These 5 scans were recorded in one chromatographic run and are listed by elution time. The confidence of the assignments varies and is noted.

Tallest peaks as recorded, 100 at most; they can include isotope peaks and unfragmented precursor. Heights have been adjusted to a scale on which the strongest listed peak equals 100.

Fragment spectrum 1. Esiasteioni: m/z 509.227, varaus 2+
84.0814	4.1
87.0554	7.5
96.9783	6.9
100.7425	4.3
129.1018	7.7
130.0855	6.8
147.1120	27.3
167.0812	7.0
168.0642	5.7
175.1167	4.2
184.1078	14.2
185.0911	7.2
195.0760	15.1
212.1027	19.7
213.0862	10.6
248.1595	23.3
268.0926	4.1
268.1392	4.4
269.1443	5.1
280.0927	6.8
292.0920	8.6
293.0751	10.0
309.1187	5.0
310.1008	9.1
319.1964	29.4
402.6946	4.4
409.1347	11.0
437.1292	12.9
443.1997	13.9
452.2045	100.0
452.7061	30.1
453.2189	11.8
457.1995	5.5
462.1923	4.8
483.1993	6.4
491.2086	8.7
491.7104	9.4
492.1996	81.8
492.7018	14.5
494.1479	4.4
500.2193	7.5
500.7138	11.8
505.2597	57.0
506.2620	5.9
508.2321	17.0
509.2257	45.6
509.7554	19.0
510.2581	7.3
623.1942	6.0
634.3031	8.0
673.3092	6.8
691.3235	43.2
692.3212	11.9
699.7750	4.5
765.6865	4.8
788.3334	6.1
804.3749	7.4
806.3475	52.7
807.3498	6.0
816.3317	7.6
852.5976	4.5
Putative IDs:
1. NPDGEGEATK (99%)
Modified residues: none; Species: Homo sapiens
Labelled peaks:
147.11 → y1
248.16 → y2
319.20 → y3
505.26 → y5
634.30 → y6
691.32 → y7
806.35 → y8
452.20 → y9^2
212.10 → b2
129.10 → y1-H2O
130.09 → y1-NH3
673.31 → y7-H2O
788.33 → y8-H2O
443.20 → y9-H2O^2
195.08 → b2-NH3
309.12 → b3-H2O
310.10 → b3-NH3
87.06 → a1
184.11 → a2
500.22 → p-H2O^2
500.71 → p-NH3^2
509.23 → p^2
185.09 → int PD-CO
213.09 → int PD
84.08 → Imm-K-NH3
452.71 → y9^2 M+1
506.26 → y5 M+1
692.32 → y7 M+1
807.35 → y8 M+1

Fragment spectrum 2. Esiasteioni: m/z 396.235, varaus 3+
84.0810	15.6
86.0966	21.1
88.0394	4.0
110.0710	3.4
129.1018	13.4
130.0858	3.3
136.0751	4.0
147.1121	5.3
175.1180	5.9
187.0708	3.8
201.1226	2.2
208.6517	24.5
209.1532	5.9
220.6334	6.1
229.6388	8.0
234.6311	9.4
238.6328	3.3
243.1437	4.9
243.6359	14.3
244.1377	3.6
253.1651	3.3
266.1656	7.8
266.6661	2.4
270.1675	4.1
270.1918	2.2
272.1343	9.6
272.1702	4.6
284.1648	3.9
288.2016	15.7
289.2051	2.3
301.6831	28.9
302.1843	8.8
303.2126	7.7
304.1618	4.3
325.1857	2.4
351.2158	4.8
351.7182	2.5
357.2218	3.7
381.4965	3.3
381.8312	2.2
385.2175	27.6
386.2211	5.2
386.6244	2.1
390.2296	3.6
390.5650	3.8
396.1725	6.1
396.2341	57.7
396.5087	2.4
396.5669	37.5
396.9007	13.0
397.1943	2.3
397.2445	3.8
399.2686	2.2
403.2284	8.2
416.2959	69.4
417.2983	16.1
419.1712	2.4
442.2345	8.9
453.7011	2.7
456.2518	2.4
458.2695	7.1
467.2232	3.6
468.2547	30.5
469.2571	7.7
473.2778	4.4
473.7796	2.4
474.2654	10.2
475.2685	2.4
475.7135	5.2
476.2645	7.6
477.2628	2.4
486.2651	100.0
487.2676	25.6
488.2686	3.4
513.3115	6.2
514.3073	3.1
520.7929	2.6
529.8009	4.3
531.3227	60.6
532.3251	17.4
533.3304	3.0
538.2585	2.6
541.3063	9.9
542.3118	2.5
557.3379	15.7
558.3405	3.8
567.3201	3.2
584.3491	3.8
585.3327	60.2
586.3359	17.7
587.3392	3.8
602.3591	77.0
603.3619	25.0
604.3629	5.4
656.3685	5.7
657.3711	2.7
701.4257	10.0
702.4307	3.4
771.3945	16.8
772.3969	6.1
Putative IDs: no reliable match

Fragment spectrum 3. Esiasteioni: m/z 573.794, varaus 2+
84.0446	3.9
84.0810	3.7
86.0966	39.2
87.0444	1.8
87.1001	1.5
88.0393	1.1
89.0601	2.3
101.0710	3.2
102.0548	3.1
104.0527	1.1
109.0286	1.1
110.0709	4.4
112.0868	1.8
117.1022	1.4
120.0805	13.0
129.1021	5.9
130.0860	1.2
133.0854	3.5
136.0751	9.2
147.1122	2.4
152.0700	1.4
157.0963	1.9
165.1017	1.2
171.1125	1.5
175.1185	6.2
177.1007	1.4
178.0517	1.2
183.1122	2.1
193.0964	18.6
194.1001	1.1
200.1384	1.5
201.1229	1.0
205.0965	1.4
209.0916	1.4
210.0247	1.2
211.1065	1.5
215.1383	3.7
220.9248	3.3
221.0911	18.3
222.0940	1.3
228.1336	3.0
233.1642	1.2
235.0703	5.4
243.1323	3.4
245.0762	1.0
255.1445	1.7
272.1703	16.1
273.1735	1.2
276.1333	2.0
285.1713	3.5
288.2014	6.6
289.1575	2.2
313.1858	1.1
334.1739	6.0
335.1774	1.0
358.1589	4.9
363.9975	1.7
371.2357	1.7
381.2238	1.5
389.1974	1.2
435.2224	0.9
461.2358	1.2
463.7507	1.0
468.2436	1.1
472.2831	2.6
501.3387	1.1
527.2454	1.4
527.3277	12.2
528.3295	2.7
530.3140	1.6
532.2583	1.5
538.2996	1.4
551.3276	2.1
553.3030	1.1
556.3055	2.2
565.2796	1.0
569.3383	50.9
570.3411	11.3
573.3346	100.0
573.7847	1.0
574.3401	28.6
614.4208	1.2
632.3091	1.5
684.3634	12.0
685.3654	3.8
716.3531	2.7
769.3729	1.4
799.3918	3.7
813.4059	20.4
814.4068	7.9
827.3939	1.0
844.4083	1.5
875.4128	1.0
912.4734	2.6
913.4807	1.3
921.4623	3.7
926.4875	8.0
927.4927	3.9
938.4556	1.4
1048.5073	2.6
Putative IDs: unknown

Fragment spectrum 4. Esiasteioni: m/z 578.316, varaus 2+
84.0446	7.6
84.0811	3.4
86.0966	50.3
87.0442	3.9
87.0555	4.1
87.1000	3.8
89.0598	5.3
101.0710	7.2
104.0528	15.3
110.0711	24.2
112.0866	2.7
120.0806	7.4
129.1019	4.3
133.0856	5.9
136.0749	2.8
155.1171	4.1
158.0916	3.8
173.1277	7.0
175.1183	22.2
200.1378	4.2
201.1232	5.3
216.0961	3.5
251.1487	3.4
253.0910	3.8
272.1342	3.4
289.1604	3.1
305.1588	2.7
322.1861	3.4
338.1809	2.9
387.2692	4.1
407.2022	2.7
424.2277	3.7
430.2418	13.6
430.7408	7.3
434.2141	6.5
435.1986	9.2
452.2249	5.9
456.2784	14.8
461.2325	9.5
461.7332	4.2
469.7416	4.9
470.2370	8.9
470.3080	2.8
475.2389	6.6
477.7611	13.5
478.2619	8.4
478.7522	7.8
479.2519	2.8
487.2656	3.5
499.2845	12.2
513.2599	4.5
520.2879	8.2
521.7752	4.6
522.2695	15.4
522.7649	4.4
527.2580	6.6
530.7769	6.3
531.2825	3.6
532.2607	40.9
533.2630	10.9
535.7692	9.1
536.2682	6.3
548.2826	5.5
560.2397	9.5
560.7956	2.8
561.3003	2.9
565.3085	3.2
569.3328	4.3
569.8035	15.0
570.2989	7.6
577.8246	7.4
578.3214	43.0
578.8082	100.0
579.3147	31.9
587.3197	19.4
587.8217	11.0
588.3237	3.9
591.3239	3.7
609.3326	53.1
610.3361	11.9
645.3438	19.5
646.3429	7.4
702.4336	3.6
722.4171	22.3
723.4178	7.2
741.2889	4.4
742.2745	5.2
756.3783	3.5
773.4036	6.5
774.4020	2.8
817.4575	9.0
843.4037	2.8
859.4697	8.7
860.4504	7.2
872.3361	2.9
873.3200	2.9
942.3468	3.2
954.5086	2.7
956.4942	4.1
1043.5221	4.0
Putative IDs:
1. LS[Dehydrated]NHISSLFR (75%)
Labelled peaks:
175.12 → y1
322.19 → y2
609.33 → y5
722.42 → y6
859.47 → y7
430.24 → y7^2
487.27 → y8^2
521.78 → y9^2
434.21 → b4
158.09 → y1-NH3
305.16 → y2-NH3
591.32 → y5-H2O
956.49 → y8-NH3
478.75 → y8-NH3^2
513.26 → y9-NH3^2
155.12 → a2
569.80 → p-NH3^2
338.18 → int HIS
452.22 → int NHIS
86.10 → Imm-L/I
87.06 → Imm-N
110.07 → Imm-H
112.09 → Imm-R-NH3
120.08 → Imm-F
87.10 → Imm-L/I M+1
430.74 → y7^2 M+1
479.25 → y8-NH3^2 M+1
610.34 → y5 M+1
723.42 → y6 M+1

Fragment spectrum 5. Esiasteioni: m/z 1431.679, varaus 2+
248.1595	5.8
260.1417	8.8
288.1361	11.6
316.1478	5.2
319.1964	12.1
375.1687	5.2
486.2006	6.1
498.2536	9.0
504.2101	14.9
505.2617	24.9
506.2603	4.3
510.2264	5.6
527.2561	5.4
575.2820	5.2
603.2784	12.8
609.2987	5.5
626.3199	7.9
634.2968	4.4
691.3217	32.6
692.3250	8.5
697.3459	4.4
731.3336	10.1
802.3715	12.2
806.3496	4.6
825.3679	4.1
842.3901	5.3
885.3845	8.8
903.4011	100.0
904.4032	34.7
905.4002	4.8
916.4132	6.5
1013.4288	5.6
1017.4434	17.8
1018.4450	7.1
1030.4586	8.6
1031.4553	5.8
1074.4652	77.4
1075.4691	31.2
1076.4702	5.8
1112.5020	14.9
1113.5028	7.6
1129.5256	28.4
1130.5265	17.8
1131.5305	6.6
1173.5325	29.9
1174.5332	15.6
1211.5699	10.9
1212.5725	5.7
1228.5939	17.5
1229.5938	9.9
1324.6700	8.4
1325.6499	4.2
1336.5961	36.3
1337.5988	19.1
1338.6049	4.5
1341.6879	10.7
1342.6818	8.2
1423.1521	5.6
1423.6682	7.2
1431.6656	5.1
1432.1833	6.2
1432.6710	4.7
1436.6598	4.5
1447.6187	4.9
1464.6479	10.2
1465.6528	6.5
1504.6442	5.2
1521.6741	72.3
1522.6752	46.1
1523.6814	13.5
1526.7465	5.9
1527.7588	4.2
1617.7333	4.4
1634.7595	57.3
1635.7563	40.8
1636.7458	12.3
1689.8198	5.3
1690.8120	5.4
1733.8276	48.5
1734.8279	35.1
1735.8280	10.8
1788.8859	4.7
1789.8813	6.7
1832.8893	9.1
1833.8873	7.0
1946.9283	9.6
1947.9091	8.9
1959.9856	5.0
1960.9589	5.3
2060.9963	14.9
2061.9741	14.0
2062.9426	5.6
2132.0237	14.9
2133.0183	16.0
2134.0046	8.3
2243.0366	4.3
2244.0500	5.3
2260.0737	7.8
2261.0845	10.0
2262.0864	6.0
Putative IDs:
1. C[Propionamide]ISEVQANNVVLGQYVGNPDGEGEATK (75%)
Labelled peaks:
248.16 → y2
319.20 → y3
505.26 → y5
634.30 → y6
691.32 → y7
806.35 → y8
903.40 → y9
1017.44 → y10
1074.47 → y11
1173.53 → y12
1336.60 → y13
1464.65 → y14
1521.67 → y15
1634.76 → y16
1733.83 → y17
1832.89 → y18
1946.93 → y19
2061.00 → y20
2132.02 → y21
2260.07 → y22
288.14 → b2
375.17 → b3
504.21 → b4
603.28 → b5
731.33 → b6
802.37 → b7
916.41 → b8
1030.46 → b9
1129.53 → b10
1228.59 → b11
1341.69 → b12
1526.75 → b14
1689.82 → b15
1788.89 → b16
885.38 → y9-H2O
1447.62 → y14-NH3
1504.64 → y15-NH3
1617.73 → y16-NH3
2243.04 → y22-NH3
486.20 → b4-H2O
1013.43 → b9-NH3
1112.50 → b10-NH3
1211.57 → b11-NH3
260.14 → a2
575.28 → a5
1423.15 → p-NH3^2
316.15 → int SEV
506.26 → y5 M+1
692.33 → y7 M+1
904.40 → y9 M+1
905.40 → y9 M+2
1018.45 → y10 M+1
1031.46 → b9 M+1
1075.47 → y11 M+1
1076.47 → y11 M+2
1113.50 → b10-NH3 M+1
1130.53 → b10 M+1
1131.53 → b10 M+2
1174.53 → y12 M+1
1212.57 → b11-NH3 M+1
1229.59 → b11 M+1
1337.60 → y13 M+1
1338.60 → y13 M+2
1342.68 → b12 M+1
1465.65 → y14 M+1
1522.68 → y15 M+1
1523.68 → y15 M+2
1527.76 → b14 M+1
1635.76 → y16 M+1
1636.75 → y16 M+2
1690.81 → b15 M+1
1734.83 → y17 M+1
1735.83 → y17 M+2
1789.88 → b16 M+1
1833.89 → y18 M+1
2133.02 → y21 M+1
2134.00 → y21 M+2
2244.05 → y22-NH3 M+1
2261.08 → y22 M+1
2262.09 → y22 M+2

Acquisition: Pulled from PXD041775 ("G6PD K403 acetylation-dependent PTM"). The sample was taken from Homo sapiens. Sample details: strain: HEK293T; material: immunoprecipitated Flag-tagged G6PD (gel band); extract: anti-Flag immunoprecipitation, in-gel tryptic digest. Protease for the digest: trypsin. The spectra come from Q Exactive, and fragmentation was by HCD.